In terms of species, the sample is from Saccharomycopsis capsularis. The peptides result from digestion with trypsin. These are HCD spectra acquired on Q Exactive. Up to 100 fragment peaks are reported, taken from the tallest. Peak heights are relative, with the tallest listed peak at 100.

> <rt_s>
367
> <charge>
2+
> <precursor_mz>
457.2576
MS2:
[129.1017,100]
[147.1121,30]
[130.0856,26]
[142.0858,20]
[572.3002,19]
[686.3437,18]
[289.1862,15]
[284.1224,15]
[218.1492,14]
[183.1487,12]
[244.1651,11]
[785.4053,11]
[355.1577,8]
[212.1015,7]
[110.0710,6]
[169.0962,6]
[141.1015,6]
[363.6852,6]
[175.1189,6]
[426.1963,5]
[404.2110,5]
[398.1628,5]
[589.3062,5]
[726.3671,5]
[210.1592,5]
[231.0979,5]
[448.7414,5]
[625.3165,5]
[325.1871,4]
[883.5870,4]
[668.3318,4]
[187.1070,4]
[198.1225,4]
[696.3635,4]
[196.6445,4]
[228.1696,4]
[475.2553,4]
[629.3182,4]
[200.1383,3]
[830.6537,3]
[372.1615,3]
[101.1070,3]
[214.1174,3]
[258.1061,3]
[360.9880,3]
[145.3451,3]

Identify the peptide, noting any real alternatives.
KVNPADAAK [99%]

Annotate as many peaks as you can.
y1 147.1121 | y2 218.1492 | y3 289.1862 | y4 404.2110 | y6 572.3002 | y7 686.3437 | y8 785.4053 | b2 228.1696 | b7 696.3635 | y1-H2O 129.1017 | y1-NH3 130.0856 | y2-H2O 200.1383 | y7-H2O 668.3318 | b2-H2O 210.1592 | b3-NH3 325.1871 | a1 101.1070 | precursor-NH3++ 448.7414 | ADA internal 258.1061 | PAD internal 284.1224 | PADA internal 355.1577 | NPAD internal 398.1628 | PADAA internal 426.1963

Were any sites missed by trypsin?
Total missed: 1 (after K1).

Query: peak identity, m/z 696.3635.
At m/z 696.3635 the ion is b7, which denotes the first 7 residues (KVNPADA), charge 1+.

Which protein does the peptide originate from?
40S ribosomal protein S26 (DASC09_053780, A0AAV5QVB5, Saccharomycopsis crataegensis), residues 108 to 116.

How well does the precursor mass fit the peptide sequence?
With a calculated m/z of 457.2587, the error comes to -2.4 ppm.